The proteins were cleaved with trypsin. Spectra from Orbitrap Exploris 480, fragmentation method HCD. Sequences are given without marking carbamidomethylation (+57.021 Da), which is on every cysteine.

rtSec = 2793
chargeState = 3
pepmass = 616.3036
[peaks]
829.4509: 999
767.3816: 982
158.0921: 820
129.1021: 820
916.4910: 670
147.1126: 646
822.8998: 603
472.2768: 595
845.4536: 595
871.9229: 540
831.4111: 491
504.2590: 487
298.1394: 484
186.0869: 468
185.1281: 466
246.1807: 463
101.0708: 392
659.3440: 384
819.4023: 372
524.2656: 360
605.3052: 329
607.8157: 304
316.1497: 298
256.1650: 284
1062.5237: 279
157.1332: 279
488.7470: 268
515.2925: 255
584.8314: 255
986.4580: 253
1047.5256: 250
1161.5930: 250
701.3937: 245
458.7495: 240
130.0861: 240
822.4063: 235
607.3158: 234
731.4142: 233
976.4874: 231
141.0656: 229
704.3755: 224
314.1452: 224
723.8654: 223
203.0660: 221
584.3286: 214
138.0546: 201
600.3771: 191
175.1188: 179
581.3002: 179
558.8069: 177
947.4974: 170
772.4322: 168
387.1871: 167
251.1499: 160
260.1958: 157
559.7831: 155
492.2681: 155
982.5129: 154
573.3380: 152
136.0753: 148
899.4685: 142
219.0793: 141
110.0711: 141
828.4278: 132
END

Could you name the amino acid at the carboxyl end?
The residue is arginine (R).

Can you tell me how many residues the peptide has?
17 residues long.

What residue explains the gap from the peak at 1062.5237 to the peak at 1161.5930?
The residue matching the gap of 99.0693 is valine (V), residue mass 99.0684.

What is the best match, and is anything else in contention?
NAQSEGVVDKDVTPTMR
Estimated probability: 0.99
Lower-ranked matches: none

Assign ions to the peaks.
175.1188 y1 +R
504.2590 y4 +PTM
605.3052 y5 +T
704.3755 y6 +V
819.4023 y7 +D
947.4974 y8 +K
1062.5237 y9 +D
1161.5930 y10 +V
581.3002 y10^2
659.3440 y12^2 +GV
723.8654 y13^2 +E
767.3816 y14^2 +S
831.4111 y15^2 +Q
186.0869 b2 +NA
314.1452 b3 +Q
822.4063 y15-H2O^2
822.8998 y15-NH3^2
158.0921 a2
298.1394 internal DVT-H2O
316.1497 internal DVT
101.0708 Q immonium
Likely also present: LAAM[+15.9949]GAQNAQLK (2+, m/z 616.33): y1 147.1126, b2 185.1281, b3 256.1650, y2 260.1958, y5 573.3380, y6 701.3937, y7 772.4322, y8 829.4509, y9 976.4874, y10 1047.5256